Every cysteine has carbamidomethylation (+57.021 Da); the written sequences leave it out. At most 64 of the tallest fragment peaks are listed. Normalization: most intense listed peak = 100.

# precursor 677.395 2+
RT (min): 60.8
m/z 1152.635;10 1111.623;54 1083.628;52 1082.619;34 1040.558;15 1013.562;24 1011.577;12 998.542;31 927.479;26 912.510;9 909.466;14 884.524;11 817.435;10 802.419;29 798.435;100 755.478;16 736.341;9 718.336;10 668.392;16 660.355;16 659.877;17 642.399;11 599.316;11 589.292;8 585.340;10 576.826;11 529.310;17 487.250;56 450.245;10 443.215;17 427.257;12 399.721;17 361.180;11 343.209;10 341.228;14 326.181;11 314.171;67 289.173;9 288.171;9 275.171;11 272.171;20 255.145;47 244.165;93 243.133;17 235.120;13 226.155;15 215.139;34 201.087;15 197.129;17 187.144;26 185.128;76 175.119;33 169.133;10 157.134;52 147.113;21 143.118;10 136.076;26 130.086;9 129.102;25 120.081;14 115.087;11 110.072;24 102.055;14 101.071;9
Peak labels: E immonium = 102.055; a2 = 157.134; y1 = 175.119; b2 = 185.128; y2-NH3 = 255.145; y2 = 272.171; y3-NH3 = 326.181; b3 = 341.228; y3 = 343.209; y5 = 529.310; y10-NH3++ = 576.826; y10++ = 585.340; b5 = 599.316; y6 = 642.399; precursor-H2O++ = 668.392; y7 = 755.478; y8 = 884.524; b8 = 912.510; b9 = 1011.577; y9 = 1013.562; b10 = 1082.619; y10-NH3 = 1152.635
Possible identities:
1. ALREELLSVAPR [confident]
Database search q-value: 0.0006; Observed mass: 1352.775 Da; Termini: one end was not made by the enzyme

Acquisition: The sample is from Methylocystis hydrogenophila. Digest: trypsin. MS/MS acquired on Q Exactive.